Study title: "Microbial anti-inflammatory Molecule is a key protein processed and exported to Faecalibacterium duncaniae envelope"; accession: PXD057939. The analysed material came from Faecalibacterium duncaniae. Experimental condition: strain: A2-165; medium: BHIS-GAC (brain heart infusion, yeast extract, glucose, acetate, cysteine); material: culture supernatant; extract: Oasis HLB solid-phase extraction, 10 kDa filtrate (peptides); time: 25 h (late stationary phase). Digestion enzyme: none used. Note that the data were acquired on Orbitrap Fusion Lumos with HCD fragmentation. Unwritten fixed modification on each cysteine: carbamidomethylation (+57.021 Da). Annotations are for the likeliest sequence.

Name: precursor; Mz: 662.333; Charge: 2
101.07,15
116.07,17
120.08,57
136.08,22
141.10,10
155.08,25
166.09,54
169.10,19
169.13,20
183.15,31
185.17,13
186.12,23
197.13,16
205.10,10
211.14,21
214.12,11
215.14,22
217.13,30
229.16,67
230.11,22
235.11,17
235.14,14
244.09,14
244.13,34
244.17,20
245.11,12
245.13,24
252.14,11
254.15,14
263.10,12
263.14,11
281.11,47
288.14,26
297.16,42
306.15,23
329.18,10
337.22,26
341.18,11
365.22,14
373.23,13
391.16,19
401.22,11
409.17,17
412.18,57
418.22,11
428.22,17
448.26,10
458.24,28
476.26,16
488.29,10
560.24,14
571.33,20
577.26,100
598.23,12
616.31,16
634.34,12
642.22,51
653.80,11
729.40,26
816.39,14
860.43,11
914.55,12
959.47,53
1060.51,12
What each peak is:
166.09  y1 +F
281.11  y2 +D
409.17  y3 +Q
577.26  y5 +PA
205.10  b2 +FG
306.15  b3 +T
476.26  b5 +IG
263.10  y2-H2O
391.16  y3-H2O
560.24  y5-NH3
288.14  b3-H2O
401.22  b4-H2O
458.24  b5-H2O
571.33  b6-H2O
729.40  b8-H2O
448.26  a5
297.16  int PAQ
329.18  int GTIG
412.18  int PAQD
101.07  immonium Q
120.08  immonium F
Putative peptide: FGTIGIGTPAQDF - 0.99
Formula: C61H90N14O19
Share of listed intensity explained: 42%
Backbone bonds with an ion: 7 of 12
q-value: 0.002
From protein: Pepsin A (PGA, P00791)
Protein positions: 74-86
Observed mass: 1322.651 Da